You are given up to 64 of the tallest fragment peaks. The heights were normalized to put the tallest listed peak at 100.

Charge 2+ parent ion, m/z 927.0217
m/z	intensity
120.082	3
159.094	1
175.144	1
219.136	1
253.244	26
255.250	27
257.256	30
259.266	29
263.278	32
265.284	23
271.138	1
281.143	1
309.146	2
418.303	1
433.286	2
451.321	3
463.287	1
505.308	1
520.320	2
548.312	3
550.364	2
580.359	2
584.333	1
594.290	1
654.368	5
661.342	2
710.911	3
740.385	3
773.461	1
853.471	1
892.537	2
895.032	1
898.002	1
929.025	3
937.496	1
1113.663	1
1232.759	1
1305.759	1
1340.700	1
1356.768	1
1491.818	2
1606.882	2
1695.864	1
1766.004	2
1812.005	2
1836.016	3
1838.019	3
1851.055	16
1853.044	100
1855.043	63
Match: (+304.21)-GWPLELLC(+57.02)EK(+304.21)
Confidence: probable
Modifications: a TMTpro tag on the N-terminus, carbamidomethylation on C8 and a TMTpro tag on K10
Molecular formula: C73[13C]14H139N15[15N]4O22S
Precursor mass error: -6.8 ppm
Intensity explained: 29%
Measured neutral mass: 1852.029 Da
Order not fixed by the main ion series: P3-L6
What each peak is:
1853.044 parent
548.312 b2
740.385 y3
451.321 y1
580.359 y2
1491.818 y9
520.320 a2
853.471 y4
159.094 immonium W
1113.663 b7
1305.759 y8

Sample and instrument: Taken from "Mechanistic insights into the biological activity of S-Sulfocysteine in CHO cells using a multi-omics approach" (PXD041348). Organism: Cricetulus griseus. Sample details: run type: fraction series; strain: CHO-K1 GS; material: cells; extract: tryptic peptides, high pH reversed-phase fraction; fraction: fraction 4. The protease used was trypsin. Source instrument: timsTOF Pro.